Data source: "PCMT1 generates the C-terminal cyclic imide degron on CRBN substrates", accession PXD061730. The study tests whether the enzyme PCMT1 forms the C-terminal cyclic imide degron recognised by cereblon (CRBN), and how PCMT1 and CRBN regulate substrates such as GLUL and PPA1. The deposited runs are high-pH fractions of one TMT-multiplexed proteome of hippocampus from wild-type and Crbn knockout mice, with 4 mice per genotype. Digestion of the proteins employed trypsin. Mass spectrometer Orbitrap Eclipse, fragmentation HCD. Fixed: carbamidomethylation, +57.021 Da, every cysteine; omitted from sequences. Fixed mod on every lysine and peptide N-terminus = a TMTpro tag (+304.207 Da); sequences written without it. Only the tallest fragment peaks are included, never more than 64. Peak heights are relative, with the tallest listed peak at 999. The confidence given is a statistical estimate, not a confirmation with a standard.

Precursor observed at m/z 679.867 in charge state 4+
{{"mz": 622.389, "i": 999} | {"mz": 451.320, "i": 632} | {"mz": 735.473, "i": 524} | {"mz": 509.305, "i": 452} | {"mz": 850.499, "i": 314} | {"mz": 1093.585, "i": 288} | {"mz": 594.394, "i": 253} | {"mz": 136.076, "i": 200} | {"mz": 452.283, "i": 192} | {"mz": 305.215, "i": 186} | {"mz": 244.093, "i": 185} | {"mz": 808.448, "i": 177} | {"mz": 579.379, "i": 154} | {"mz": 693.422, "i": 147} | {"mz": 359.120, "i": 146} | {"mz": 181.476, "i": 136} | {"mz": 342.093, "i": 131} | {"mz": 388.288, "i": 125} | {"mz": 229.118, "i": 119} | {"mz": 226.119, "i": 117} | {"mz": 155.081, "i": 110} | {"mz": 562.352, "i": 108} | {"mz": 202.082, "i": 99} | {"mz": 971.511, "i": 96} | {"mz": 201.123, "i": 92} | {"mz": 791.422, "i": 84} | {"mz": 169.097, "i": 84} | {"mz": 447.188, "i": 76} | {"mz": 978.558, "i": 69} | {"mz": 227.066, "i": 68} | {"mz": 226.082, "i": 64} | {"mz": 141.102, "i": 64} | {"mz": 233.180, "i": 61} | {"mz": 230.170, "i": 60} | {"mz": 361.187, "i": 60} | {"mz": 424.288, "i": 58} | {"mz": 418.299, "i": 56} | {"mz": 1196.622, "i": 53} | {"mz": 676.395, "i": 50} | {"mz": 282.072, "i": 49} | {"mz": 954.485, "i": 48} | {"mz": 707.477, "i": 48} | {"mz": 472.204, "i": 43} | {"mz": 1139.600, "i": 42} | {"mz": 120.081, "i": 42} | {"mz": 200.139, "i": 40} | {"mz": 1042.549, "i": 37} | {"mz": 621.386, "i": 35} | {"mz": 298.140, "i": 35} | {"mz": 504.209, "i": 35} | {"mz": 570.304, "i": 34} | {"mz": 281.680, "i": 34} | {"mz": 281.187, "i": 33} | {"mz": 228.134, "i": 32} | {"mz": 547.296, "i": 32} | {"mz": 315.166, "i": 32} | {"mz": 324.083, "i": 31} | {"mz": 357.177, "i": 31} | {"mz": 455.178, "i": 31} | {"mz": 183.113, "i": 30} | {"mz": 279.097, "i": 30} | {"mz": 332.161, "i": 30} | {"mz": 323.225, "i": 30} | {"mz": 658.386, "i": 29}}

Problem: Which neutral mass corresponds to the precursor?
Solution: 2715.439 Da. Working: subtract the proton mass 1.00728 from the m/z, then multiply by 4.

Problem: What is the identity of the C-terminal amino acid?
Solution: Lysine, K.

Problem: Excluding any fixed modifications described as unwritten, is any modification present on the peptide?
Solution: No, none.

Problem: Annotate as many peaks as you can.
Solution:
  451.320 y1 +K
  579.379 y2 +Q
  693.422 y3 +N
  808.448 y4 +D
  971.511 y5 +Y
  1042.549 y6 +A
  1139.600 y7 +P
  570.304 y7++
  1196.622 y8 +G
  452.283 b1 +F
  509.305 b2 +G
  622.389 b3 +L
  735.473 b4 +L
  850.499 b5 +D
  978.558 b6 +Q
  1093.585 b7 +D
  562.352 y2-NH3
  281.680 y2-NH3++
  676.395 y3-NH3
  791.422 y4-NH3
  954.485 y5-NH3
  424.288 a1
  594.394 a3
  707.477 a4
  141.102 int PA-CO
  155.081 int GP
  169.097 int PA
  183.113 int LS-H2O
  200.139 int NI-CO
  201.123 int LS
  202.082 int SN
  226.119 int GPA
  228.134 int NI
  229.118 int LD
  244.093 int DQ
  279.097 int YD
  315.166 int LSN
  332.161 int PAY
  357.177 int LDQ
  359.120 int DQD
  447.188 int PAYD
  472.204 int LDQD
  120.081 imm. F
  136.076 imm. Y
  305.215 tag ion

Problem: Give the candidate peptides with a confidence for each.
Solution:
* FGLLDQDLSNIGPAYDNQK: high

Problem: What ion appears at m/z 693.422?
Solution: mz=693.422; ion=y3; description=the last 3 residues (NQK), charge 1+

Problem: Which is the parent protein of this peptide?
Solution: Set1/Ash2 histone methyltransferase complex subunit ASH2 (ASH2L, Q9UBL3, Homo sapiens), residues 254 to 272; the same sequence is also encoded elsewhere (other genes: 1).

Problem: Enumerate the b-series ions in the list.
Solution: b1, b2, b3, b4, b5, b6 and b7.

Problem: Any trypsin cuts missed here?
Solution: There are none.